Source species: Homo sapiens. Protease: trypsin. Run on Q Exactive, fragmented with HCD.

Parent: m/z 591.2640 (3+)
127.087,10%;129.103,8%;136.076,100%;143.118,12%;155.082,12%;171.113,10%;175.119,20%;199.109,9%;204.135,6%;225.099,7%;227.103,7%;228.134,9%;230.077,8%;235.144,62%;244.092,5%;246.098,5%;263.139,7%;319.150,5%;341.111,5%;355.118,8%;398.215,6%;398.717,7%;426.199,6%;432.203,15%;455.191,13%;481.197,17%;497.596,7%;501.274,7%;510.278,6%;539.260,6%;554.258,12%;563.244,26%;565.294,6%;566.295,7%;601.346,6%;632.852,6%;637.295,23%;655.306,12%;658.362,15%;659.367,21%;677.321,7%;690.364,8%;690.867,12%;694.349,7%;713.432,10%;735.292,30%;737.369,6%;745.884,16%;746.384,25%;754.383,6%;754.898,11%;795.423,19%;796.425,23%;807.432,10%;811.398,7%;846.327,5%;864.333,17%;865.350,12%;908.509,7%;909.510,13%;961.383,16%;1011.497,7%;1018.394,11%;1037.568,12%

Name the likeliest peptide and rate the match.
1) HSTEVTVGPEGDMPC(cam)R	99%

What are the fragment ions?
175.119 = y1, 225.099 = b2, 319.150 = b6-H2O^2, 432.203 = y3, 455.191 = b4, 481.197 = y8^2, 554.258 = b5, 563.244 = y4, 637.295 = b6-H2O, 655.306 = b6, 735.292 = y6, 754.383 = b7, 811.398 = b8, 846.327 = y7-H2O, 864.333 = y7, 961.383 = y8

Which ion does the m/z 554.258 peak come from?
m/z 554.258 = b5; the first 5 residues (HSTEV), charge 1+.

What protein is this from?
Protein arginine N-methyltransferase 7 (PRMT7, Q9NVM4), residues 122 to 137.